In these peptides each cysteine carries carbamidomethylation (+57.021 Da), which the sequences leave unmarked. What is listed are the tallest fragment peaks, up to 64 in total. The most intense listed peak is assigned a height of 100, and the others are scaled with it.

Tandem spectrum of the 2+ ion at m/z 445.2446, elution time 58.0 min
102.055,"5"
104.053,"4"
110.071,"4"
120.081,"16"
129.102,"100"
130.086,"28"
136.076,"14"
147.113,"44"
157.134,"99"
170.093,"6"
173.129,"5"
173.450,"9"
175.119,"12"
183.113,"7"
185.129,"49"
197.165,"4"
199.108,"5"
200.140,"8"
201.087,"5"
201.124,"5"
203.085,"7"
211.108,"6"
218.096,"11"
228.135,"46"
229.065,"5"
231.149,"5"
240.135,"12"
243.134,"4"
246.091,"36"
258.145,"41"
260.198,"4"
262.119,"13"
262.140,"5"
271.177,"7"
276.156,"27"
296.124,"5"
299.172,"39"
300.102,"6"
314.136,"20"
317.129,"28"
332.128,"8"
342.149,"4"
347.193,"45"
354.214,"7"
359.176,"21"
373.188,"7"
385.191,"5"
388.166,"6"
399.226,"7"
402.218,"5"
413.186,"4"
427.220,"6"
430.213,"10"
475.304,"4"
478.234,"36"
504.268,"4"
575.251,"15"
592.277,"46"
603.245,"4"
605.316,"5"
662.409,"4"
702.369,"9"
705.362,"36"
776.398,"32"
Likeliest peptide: LAINMAEK
Chance of being right: 0.99
Modifications: none
Formula: C38H68N10O12S
Monoisotopic mass: 888.4739 Da
Error: +0.9 ppm
Intensity explained: 76%
Bonds covered: 7 of 7
Residues whose order the peaks leave open: none
Peak assignments: 102.055 [imm E], 104.053 [imm M], 129.102 [y1-H2O], 130.086 [y1-NH3], 147.113 [y1], 157.134 [a2], 185.129 [b2], 200.140 [internal IN-CO], 201.087 [internal AE], 203.085 [internal MA], 218.096 [internal NM-CO], 228.135 [internal IN], 246.091 [internal NM], 258.145 [y2-H2O], 276.156 [y2], 299.172 [internal AIN], 317.129 [internal NMA], 332.128 [internal MAE], 347.193 [y3], 359.176 [internal INM], 430.213 [internal AINM], 478.234 [y4], 575.251 [y5-NH3], 592.277 [y5], 705.362 [y6], 776.398 [y7]

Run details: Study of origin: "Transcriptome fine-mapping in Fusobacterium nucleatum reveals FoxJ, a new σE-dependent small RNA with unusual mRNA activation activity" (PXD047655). The sample was prepared from Fusobacterium nucleatum subsp. nucleatum ATCC 23726. The digest was prepared with trypsin. Fragmentation was carried out by HCD, with Orbitrap Fusion as the instrument.